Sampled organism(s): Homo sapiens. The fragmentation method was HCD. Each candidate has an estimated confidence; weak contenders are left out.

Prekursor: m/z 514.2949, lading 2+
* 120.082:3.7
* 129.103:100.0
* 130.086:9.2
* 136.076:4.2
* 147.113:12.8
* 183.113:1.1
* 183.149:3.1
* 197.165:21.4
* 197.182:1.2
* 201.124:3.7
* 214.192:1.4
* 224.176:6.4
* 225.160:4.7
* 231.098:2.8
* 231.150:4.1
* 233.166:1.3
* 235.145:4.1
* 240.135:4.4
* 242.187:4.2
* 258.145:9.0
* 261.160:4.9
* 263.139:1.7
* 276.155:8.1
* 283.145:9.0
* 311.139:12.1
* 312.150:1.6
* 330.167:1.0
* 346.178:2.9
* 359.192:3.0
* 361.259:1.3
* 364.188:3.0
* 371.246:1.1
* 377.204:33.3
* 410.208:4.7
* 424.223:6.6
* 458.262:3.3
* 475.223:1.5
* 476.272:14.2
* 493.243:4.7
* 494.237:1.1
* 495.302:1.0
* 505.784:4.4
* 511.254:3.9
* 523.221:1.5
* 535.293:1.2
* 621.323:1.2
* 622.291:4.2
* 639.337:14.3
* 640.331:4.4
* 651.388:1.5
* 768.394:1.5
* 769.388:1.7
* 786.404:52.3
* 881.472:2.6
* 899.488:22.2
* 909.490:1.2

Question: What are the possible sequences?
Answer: KIFYVTEK
Est. probability: 99%

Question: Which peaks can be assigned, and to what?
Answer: 120.082 (immonium F); 129.103 (y1-H2O); 130.086 (y1-NH3); 136.076 (immonium Y); 147.113 (y1); 183.113 (VT-H2O internal); 201.124 (VT internal); 214.192 (a2); 224.176 (b2-H2O); 225.160 (b2-NH3); 231.098 (TE internal); 233.166 (IF-CO internal); 235.145 (YV-CO internal); 242.187 (b2); 258.145 (y2-H2O); 261.160 (IF internal); 263.139 (YV internal); 276.155 (y2); 283.145 (FY-CO internal); 311.139 (FY internal); 330.167 (VTE internal); 346.178 (YVT-H2O internal); 359.192 (y3-H2O); 361.259 (a3); 364.188 (YVT internal); 371.246 (b3-H2O); 377.204 (y3); 410.208 (FYV internal); 424.223 (IFY internal); 458.262 (y4-H2O); 476.272 (y4); 505.784 (precursor-NH3^2); 511.254 (FYVT internal); 535.293 (b4-NH3); 621.323 (y5-H2O); 639.337 (y5); 651.388 (b5); 768.394 (y6-H2O); 786.404 (y6); 881.472 (b7); 899.488 (y7)

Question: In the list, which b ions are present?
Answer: b2, b5 and b7.

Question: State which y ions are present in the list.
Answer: y1, y2, y3, y4, y5, y6 and y7.

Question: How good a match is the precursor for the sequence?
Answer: Expected m/z 514.2948; deviation +0.3 ppm.